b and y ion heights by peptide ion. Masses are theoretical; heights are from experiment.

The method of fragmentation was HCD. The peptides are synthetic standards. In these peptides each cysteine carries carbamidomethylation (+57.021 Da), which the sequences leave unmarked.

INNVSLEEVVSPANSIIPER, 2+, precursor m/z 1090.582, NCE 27
175.119	7	y1+
228.134	9	b2+
342.177	23	b3+
401.214	82	y3+
441.246	11	b4+
514.298	16	y4+
528.278	6	b5+
627.382	1	y5+
641.362	5	b6+
714.414	5	y6+
770.404	7	b7+
828.457	2	y7+
870.462	1	y16++
899.447	17	b8+
996.547	66	y9+
998.515	20	b9+
1083.579	100	y10+
1097.584	11	b10+
1182.648	73	y11+
1184.616	7	b11+
1281.716	29	y12+
1410.759	26	y13+
1539.801	28	y14+
1652.885	12	y15+
1739.917	27	y16+
1779.949	2	b17+

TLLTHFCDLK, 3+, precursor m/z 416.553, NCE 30
147.113	43	y1+
215.139	34	b2+
260.197	100	y2+
375.224	7	y3+
410.195	65	y6++
460.718	43	y7++
517.260	30	y8++
535.254	19	y4+
573.802	8	y9++
682.323	56	y5+
819.382	28	y6+
920.429	22	y7+

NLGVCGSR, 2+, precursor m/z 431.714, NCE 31
175.119	12	y1+
228.134	22	b2+
240.105	1	y4++
262.151	2	y2+
285.156	6	b3+
289.639	2	y5++
319.172	8	y3+
374.692	2	y7++
479.203	27	y4+
578.271	11	y5+
635.293	100	y6+
748.377	11	y7+

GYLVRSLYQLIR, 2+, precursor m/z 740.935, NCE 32
175.119	100	y1+
221.092	25	b2+
288.203	10	y2+
334.176	49	b3+
401.287	6	y3+
529.346	12	y4+
540.795	12	b9++
574.351	4	y9++
589.346	22	b5+
597.338	12	b10++
692.409	25	y5+
789.462	15	b7+
805.493	16	y6+
892.525	60	y7+
952.525	21	b8+
1080.584	37	b9+
1193.668	34	b10+
1306.752	51	b11+

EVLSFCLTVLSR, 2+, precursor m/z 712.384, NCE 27
175.119	16	y1+
229.118	54	b2+
474.303	18	y4+
575.351	51	y5+
598.329	22	y10++
688.435	56	y6+
848.466	78	y7+
995.534	64	y8+
1082.566	100	y9+
1195.650	51	y10+

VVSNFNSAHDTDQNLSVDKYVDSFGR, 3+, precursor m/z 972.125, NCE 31
175.119	11	y1+
199.144	62	b2+
232.140	9	y2+
286.176	15	b3+
379.209	9	y3+
400.219	11	b4+
466.241	100	y4+
486.251	24	y8++
543.764	12	y9++
547.287	13	b5+
581.268	35	y5+
593.299	10	y10++
636.815	18	y11++
661.330	4	b6+
680.336	42	y6+
693.357	9	y12++
708.313	5	b13++
750.378	6	y13++
765.334	8	b14++
814.407	12	y14++
819.400	2	b8+
821.876	5	b15++
843.400	68	y7+
865.392	2	b16++
871.921	3	y15++
922.445	11	y16++
956.458	6	b9+
971.495	38	y8+
979.958	15	y17++
1048.488	36	y18++
1071.485	5	b10+
1084.006	15	y19++
1086.521	49	y9+
1118.019	3	b20++
1127.522	18	y20++
1167.553	3	b21++
1172.533	3	b11+
1184.544	20	y21++
1185.590	32	y10+
1225.067	3	b22++
1258.078	9	y22++
1272.622	44	y11+
1287.560	9	b12+
1315.099	5	y23++
1342.117	3	b24++
1358.615	25	y24++
1385.706	8	y12+
1415.619	4	b13+
1499.749	4	y13+
1529.661	4	b14+
1627.807	4	y14+
1642.746	3	b15+
1729.778	2	b16+
1742.834	1	y15+
1828.846	1	b17+
1843.882	2	y16+